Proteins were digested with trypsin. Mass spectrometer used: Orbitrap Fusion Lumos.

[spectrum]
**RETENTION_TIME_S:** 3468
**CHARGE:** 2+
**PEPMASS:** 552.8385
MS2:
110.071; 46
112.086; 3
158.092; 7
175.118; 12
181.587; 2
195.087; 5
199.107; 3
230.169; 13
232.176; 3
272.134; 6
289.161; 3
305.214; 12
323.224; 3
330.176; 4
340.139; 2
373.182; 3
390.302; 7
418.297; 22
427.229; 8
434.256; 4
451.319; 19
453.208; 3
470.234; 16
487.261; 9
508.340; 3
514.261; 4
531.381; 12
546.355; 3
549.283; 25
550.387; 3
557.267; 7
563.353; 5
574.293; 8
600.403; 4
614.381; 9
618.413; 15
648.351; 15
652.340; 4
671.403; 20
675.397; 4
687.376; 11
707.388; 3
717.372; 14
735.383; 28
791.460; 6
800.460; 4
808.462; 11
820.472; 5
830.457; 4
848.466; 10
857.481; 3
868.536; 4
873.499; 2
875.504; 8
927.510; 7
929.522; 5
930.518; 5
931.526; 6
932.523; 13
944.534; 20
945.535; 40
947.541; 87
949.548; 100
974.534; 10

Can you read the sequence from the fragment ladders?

Charge 2+ and m/z 552.8385 put the neutral mass of the precursor at 1103.662 Da.

y series, read from the C-terminus, beginning at water plus a proton (19.018):
y1 175.118: +156.100 = R
y? 289.161: +114.043 = a mass that would fit N, or G + G
y? 487.261: +198.100 = a mass that would fit P + T
y? 574.293: +87.032 = S
y? 687.376: +113.083 = L/I
The gap from the last y ion to the whole peptide (MH+) is 417.29, which corresponds to L/I with the terminal +304.21

Stepping through the b ions from the N-terminus, beginning from a proton (1.007):
b1 418.297: +417.290 = L/I with the terminal +304.21
b2 531.381: +113.084 = L/I
b3 618.413: +87.032 = S

Putting the steps together: [TMTpro]-LLS[198.100 Da][114.043 Da]R. This is not a full sequence. Mass does not tell L from I, so L stands for either.

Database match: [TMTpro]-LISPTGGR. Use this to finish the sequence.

- PT: calculated 198.100, observed 198.100
- GG: calculated 114.043, observed 114.043
Its calculated mass is 1103.662 Da, and the precursor gives 1103.662.

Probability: 0.99
Annotation: [(175.12, "y1"), (289.16, "y3"), (487.26, "y5"), (574.29, "y6"), (687.38, "y7"), (418.30, "b1"), (531.38, "b2"), (618.41, "b3"), (158.09, "y1-17"), (272.13, "y3-17"), (373.18, "y4-17"), (470.23, "y5-17"), (557.27, "y6-17"), (600.40, "b3-18"), (390.30, "a1"), (112.09, "imm(R-17)"), (305.21, "whole tag")]